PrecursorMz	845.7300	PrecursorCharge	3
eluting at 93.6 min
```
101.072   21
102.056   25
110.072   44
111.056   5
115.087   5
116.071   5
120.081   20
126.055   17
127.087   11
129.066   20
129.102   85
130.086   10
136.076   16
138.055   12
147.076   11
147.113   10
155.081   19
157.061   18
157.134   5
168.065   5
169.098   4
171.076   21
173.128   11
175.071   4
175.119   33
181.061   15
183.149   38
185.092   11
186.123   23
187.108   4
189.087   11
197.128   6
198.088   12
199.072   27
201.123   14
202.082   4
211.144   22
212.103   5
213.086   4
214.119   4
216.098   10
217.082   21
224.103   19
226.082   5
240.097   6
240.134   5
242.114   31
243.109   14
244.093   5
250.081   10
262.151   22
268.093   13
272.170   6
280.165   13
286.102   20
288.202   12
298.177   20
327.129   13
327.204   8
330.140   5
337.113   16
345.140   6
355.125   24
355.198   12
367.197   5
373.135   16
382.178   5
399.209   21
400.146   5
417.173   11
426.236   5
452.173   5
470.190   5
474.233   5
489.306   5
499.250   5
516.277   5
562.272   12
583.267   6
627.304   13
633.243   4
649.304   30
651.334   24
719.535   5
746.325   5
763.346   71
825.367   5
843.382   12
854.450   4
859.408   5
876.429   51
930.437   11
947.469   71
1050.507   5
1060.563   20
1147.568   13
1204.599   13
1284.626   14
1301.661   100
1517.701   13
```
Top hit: ESSSPLSSNQSEPGSIALNSYHSR via the M+1 peak - 90%
Mods: none | Elemental formula: C104H164N32O42 | Backbone bonds with an ion: 13 of 23 | Precursor neutral mass: 2534.168 Da (M+1 peak)
Peaks accounted for: y12 = 1301.661, y8 = 947.469, y6 = 763.346, y7 = 876.429, immonium H = 110.072, PL-CO internal = 183.149, y1 = 175.119, PGS internal = 242.114, y5 = 649.304, b2-H2O = 199.072, a1 = 102.056, y12^2 = 651.334, PL internal = 211.144, y2 = 262.151, b2 = 217.082, y3 = 399.209, immonium Q = 101.072, b3-H2O = 286.102, SPL internal = 298.177, y9 = 1060.563, PG internal = 155.081, PGS-H2O internal = 224.103, SS-H2O internal = 157.061, immonium Y = 136.076, b4-H2O = 373.135, NQ internal = 243.109, LS internal = 201.123, y12-NH3 = 1284.626, SPL-H2O internal = 280.165, y11 = 1204.599, QSE-H2O internal = 327.129, y10 = 1147.568, QS-H2O internal = 198.088, PGSI internal = 355.198, y4 = 562.272, a2 = 189.087, LS-CO internal = 173.128, SP internal = 185.092, y8-NH3 = 930.437, SSNQ internal = 417.173, SS-CO internal = 147.076, PG-CO internal = 127.087, QS internal = 216.098, b6-H2O = 583.267, QSE internal = 345.140, b5-H2O = 470.190, PGSIA internal = 426.236, y8^2 = 474.233, PLSSN internal = 499.250, y6^2 = 382.178, SNQ internal = 330.140, y6-NH3 = 746.325, y7-NH3 = 859.408, SN internal = 202.082, SS internal = 175.071

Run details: Taxonomy: Homo sapiens. Sample details: material: peripheral blood mononuclear cells; treatment: untreated control; extract: cytoplasmic proteins; method: LC-MS/MS, Q Exactive. Proteins were proteolysed with trypsin. Fragment ions were generated by HCD.